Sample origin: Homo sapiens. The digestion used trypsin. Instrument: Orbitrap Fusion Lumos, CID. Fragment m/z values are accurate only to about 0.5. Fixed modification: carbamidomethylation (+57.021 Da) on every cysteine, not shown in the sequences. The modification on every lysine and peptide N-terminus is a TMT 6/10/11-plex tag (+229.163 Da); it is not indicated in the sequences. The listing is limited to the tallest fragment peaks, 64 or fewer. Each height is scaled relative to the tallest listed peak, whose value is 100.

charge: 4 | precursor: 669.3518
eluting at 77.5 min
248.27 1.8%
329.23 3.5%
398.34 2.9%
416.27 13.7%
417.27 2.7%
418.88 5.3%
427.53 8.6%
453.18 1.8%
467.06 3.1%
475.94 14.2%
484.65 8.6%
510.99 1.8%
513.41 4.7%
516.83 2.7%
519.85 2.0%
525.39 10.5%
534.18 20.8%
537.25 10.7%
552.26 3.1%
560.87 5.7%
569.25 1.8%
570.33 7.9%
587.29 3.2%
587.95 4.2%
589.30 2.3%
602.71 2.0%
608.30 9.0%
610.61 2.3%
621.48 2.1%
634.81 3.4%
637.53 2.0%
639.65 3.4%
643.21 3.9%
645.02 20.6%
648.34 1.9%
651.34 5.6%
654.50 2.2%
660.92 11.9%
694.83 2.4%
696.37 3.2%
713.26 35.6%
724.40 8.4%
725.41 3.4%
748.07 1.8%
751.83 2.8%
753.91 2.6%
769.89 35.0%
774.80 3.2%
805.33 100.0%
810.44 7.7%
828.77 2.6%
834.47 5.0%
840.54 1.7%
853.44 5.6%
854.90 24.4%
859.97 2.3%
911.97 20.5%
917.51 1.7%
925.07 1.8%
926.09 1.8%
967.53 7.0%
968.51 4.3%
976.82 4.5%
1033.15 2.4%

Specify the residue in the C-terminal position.
R, arginine.

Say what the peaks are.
{"y_8++": 587.29, "y_10++ +HN": 713.26, "y_10+++": 475.94, "y_11++ +I": 769.89, "y_12++ +A": 805.33, "y_12+++": 537.25, "y_13++ +V": 854.90, "y_14+++ +N": 608.30, "y_16++ +NE": 1033.15, "b_1 +V": 329.23, "b_2 +S": 416.27, "b_3 +P": 513.41, "b_5 +PN": 724.40, "b_6 +E": 853.44, "b_6++": 427.53, "b_7 +N": 967.53, "b_2-H2O": 398.34, "b_2 isotope": 417.27, "b_5 isotope": 725.41, "b_7 isotope": 968.51}

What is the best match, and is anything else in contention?
1. VSPPNENVAIHNPFRPWWER (99%)

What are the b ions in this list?
b1, b2, b3, b5, b6 and b7.